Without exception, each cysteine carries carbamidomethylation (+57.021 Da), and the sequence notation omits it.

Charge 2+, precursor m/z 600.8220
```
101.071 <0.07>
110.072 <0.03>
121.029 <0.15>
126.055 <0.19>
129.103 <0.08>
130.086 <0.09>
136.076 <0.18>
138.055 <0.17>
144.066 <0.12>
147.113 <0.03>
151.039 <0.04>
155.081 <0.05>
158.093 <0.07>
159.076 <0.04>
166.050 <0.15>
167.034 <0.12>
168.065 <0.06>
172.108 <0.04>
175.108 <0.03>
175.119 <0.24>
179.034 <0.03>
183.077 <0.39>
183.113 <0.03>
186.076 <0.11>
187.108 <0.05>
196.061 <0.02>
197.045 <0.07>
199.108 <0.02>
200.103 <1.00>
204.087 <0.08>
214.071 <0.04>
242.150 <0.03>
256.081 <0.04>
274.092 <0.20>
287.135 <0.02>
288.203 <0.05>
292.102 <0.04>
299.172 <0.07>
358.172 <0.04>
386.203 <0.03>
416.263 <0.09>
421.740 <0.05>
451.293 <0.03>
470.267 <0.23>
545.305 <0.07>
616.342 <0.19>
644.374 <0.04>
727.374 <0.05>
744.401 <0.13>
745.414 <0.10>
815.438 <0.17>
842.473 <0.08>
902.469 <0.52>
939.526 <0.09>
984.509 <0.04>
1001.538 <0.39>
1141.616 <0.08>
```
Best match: AQVSAQAEQLR
Confidence in the match: very strong, 99%
Formula: C49H85N17O18
Calculated mass: 1199.6258 Da
Error: +3.0 ppm
Backbone bonds with an ion: 9 of 10
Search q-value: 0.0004
Protein's organism: Equus caballus
Identified fragments: 101.071 imm. Q, 158.093 y_1-NH3, 159.076 SA internal, 172.108 a_2, 175.119 y_1, 183.077 b_2-NH3, 187.108 VS internal, 200.103 b_2, 242.150 QL internal, 287.135 SAQ internal, 288.203 y_2, 299.172 b_3, 358.172 SAQA internal, 386.203 b_4, 416.263 y_3, 545.305 y_4, 616.342 y_5, 727.374 y_6-NH3, 744.401 y_6, 815.438 y_7, 902.469 y_8, 984.509 y_9-NH3, 1001.538 y_9

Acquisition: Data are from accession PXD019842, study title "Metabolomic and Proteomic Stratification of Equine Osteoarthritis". The sample analysed here came from Equus caballus. The sample: material: synovial fluid; extract: ProteoMiner depleted. The proteins underwent trypsin digestion. Acquisition instrument: Q Exactive.